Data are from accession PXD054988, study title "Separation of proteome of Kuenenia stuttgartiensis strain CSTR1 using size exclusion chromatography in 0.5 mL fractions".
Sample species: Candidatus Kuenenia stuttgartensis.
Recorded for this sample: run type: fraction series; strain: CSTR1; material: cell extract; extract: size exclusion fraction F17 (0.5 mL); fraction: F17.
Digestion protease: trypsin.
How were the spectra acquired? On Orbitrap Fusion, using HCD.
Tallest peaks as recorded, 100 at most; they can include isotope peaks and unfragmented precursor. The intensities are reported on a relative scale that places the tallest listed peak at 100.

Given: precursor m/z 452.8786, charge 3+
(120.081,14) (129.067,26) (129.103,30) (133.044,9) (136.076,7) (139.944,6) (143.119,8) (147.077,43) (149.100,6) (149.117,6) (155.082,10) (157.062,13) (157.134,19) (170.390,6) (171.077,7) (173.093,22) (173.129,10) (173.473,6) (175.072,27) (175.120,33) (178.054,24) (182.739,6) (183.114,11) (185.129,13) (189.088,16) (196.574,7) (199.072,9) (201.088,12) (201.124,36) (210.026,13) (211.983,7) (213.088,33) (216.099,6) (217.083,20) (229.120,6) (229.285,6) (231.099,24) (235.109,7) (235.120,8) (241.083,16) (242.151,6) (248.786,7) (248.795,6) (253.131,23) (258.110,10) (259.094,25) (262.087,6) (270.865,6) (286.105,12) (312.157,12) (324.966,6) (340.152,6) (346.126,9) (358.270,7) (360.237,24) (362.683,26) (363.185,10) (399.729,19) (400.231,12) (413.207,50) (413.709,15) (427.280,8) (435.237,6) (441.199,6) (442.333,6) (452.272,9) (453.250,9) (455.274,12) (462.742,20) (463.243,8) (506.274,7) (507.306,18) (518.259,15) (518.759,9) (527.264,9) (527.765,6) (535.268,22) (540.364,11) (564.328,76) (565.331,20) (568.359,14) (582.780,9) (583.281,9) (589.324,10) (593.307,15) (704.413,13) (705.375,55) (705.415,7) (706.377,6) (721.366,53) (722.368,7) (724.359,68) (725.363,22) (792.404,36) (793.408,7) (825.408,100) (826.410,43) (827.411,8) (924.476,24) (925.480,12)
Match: SSEEVTC[Carbamidomethyl]GFGKR [99%]
PTMs: carbamidomethylation on C7
Elemental formula: C55H89N17O21S
Calculated mass: 1355.6140 Da
Mass error: +0.0 ppm
Share of listed intensity explained: 45%
Bond coverage: 9 of 11
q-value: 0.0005
Protein: Methylthioribose-1-phosphate isomerase (mtnA, A0A2C9CD35)
Protein positions: 293-304
Organism: Kuenenia stuttgartiensis
Precursor neutral mass: 1355.614 Da
Order taken from the database: G10-K11
Assigned peaks: 120.081 (F immonium); 133.044 (C(cam) immonium); 147.077 (a2); 157.062 (b2-H2O); 175.072 (b2); 175.120 (y1); 286.105 (b3-H2O); 346.126 (int(SEE)); 360.237 (y3); 362.683 (y6(2+)); 363.185 (y6(2+)+i); 413.207 (y7(2+)); 413.709 (y7(2+)+i); 462.742 (y8(2+)); 463.243 (y8(2+)+i); 507.306 (y4); 518.259 (y9-H2O(2+)); 518.759 (y9-H2O(2+)+i); 527.264 (y9(2+)); 527.765 (y9(2+)+i); 564.328 (y5); 565.331 (y5+i); 582.780 (y10-H2O(2+)); 583.281 (y10-H2O(2+)+i); 724.359 (y6); 725.363 (y6+i); 825.408 (y7); 826.410 (y7+i); 827.411 (y7+2i); 924.476 (y8); 925.480 (y8+i)